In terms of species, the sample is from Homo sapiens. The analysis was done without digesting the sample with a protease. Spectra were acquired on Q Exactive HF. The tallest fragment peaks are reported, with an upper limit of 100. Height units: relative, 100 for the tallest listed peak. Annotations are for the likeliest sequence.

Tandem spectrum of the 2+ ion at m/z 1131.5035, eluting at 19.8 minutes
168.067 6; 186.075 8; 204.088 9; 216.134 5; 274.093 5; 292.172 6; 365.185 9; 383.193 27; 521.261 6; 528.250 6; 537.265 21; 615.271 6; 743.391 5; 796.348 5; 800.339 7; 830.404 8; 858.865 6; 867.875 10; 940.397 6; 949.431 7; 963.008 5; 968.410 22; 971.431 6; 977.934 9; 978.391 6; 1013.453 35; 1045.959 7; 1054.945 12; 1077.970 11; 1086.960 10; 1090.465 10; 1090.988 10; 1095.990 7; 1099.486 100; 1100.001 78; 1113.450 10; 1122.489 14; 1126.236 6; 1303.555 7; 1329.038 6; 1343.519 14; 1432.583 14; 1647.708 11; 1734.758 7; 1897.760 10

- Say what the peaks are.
  y3 at 365.185 | y4 at 528.250 | y5 at 615.271 | y6 at 743.391 | y7 at 830.404 | b7 at 796.348 | b9 at 968.410 | b12 at 1303.555 | b13 at 1432.583 | b15 at 1647.708 | b16 at 1734.758 | b16(2+) at 867.875 | b17 at 1897.760 | b17(2+) at 949.431 | b18(2+) at 1013.453 | b19(2+) at 1086.960 | b16-18(2+) at 858.865 | b17-18(2+) at 940.397 | b19-18(2+) at 1077.970 | precursor-64(2+) at 1099.486 | precursor-18(2+) at 1122.489 | precursor-64(2+) iso1 at 1100.001

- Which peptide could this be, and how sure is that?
  SSTSYNRGDSTFESKSYKM[Oxidation]A
ID confidence: 0.99